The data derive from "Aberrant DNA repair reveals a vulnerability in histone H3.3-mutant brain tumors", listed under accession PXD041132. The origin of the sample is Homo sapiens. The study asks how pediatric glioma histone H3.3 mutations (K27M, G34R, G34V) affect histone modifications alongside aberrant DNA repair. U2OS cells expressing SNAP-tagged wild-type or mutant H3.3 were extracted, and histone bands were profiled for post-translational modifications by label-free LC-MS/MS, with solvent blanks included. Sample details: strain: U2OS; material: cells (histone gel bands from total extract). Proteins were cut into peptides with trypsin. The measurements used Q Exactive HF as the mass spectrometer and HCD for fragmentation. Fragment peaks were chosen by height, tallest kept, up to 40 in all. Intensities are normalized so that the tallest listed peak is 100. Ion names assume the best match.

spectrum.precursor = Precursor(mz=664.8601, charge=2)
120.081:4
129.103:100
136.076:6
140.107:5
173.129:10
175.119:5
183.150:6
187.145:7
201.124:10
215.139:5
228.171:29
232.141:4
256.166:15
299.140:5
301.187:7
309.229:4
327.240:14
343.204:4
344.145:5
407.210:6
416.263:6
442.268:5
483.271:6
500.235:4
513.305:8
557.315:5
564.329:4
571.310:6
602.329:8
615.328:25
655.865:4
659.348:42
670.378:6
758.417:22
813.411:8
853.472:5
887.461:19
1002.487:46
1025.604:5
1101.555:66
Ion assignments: 175.119: y(1) +R, 232.141: y(2) +G, 416.263: y(4) +AL, 602.329: y(6) +GE, 659.348: y(7) +G, 758.417: y(8) +V, 887.461: y(9) +E, 1002.487: y(10) +D, 1101.555: y(11) +V, 615.328: y(12)^2 +K, 228.171: b(2) +VK, 327.240: b(3) +V, 442.268: b(4) +D, 571.310: b(5) +E, 670.378: b(6) +V, 309.229: b(3)-H2O, 344.145: int. VDE
ID: VKVDEVGGEALGR
Estimated confidence: 99%
Intensity explained: 57%
Backbone bonds with an ion: 10 of 12
Stretches of unproven order: G8-E9, A10-L11